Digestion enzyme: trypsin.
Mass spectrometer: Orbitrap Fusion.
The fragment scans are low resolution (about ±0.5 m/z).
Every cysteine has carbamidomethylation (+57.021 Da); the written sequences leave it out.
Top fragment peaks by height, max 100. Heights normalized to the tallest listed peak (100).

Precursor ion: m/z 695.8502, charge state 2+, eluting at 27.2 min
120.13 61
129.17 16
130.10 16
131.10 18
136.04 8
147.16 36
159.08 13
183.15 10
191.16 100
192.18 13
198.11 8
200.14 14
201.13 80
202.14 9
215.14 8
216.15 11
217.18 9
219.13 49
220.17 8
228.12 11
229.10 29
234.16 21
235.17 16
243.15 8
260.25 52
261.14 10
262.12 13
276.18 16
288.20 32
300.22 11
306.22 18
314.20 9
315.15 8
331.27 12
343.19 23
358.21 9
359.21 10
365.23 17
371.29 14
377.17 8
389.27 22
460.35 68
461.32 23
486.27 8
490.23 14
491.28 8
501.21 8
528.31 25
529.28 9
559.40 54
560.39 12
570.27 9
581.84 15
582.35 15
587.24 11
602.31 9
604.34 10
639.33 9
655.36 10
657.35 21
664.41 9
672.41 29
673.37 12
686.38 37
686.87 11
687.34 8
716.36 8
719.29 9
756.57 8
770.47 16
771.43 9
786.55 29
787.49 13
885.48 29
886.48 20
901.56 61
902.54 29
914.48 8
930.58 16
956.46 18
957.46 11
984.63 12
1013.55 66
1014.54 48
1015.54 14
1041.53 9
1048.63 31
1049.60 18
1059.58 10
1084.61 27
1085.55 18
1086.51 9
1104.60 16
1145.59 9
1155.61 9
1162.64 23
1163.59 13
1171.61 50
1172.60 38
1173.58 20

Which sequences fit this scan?
MSIEEQVIENAK 99%

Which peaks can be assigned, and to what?
129.17 → y1-H2O
130.10 → y1-NH3
147.16 → y1
191.16 → a2
200.14 → y2-H2O
201.13 → b2-H2O
219.13 → b2
314.20 → b3-H2O or y3-H2O
461.32 → y4 or b4
686.38 → precursor-H2O^2
930.58 → y8
1041.53 → b9-H2O or y9-H2O
1059.58 → y9 or b9
1155.61 → b10-H2O or y10-NH3

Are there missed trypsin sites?
No missed sites.

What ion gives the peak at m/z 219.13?
The signal at m/z 219.13 corresponds to b2, namely the first 2 residues (MS), charge 1+.